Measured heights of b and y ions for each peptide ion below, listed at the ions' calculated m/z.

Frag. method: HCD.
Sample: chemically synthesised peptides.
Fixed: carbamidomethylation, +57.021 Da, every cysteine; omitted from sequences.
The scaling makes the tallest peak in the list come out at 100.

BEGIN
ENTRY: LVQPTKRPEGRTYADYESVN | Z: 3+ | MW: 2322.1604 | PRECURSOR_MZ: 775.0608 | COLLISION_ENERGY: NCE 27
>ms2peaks
	(1096.0608,32) (b19^2)
	(1056.0112,36) (y18^2)
	(1046.5265,63) (b18^2)
	(1003.0105,45) (b17^2)
	(991.9819,100) (y17^2)
	(938.4892,10) (b16^2)
	(856.9576,30) (b15^2)
	(412.2610,2) (b7^2)
	(341.2183,22) (b3)
	(319.1612,3) (y3)
	(232.1292,8) (y2)
	(213.1598,25) (b2)
	(133.0608,27) (y1)
END

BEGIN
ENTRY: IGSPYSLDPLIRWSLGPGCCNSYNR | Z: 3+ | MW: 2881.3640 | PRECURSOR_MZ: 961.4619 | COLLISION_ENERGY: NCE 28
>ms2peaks
	(1385.1472,4) (y24^2)
	(1384.5732,1) (y12)
	(1356.6365,1) (y23^2)
	(1313.1205,10) (y22^2)
	(1297.5413,1) (y11)
	(1264.5941,13) (y21^2)
	(1183.0624,33) (y20^2)
	(1139.5464,14) (y19^2)
	(1127.4357,5) (y9)
	(1083.0044,24) (y18^2)
	(1030.3829,2) (y8)
	(1025.4910,100) (y17^2)
	(920.4225,2) (y15^2)
	(863.8805,7) (y14^2)
	(833.4039,2) (b8)
	(813.3308,2) (y6)
	(653.3002,1) (y5)
	(649.2742,2) (y11^2)
	(605.2930,2) (b6)
	(592.7322,4) (y10^2)
	(564.2215,6) (y9^2)
	(518.2609,2) (b5)
	(355.1976,2) (b4)
	(258.1448,6) (b3)
	(175.1190,2) (y1)
	(171.1128,8) (b2)
END

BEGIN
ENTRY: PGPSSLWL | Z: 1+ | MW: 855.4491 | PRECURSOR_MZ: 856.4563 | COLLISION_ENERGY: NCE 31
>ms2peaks
	(759.4036,16) (y7)
	(725.3617,74) (b7)
	(702.3821,57) (y6)
	(539.2824,79) (b6)
	(426.1983,50) (b5)
	(339.1663,100) (b4)
	(318.1812,19) (y2)
	(252.1343,10) (b3)
	(155.0815,31) (b2)
	(132.1019,7) (y1)
END

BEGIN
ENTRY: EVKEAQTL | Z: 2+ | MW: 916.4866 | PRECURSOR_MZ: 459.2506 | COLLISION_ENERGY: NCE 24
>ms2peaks
	(788.4512,2) (y7)
	(786.3992,20) (b7)
	(689.3828,39) (y6)
	(685.3515,35) (b6)
	(561.2878,1) (y5)
	(557.2930,7) (b5)
	(486.2558,2) (b4)
	(393.7032,8) (b7^2)
	(361.2082,3) (y3)
	(233.1496,100) (y2)
	(229.1183,11) (b2)
	(132.1019,67) (y1)
END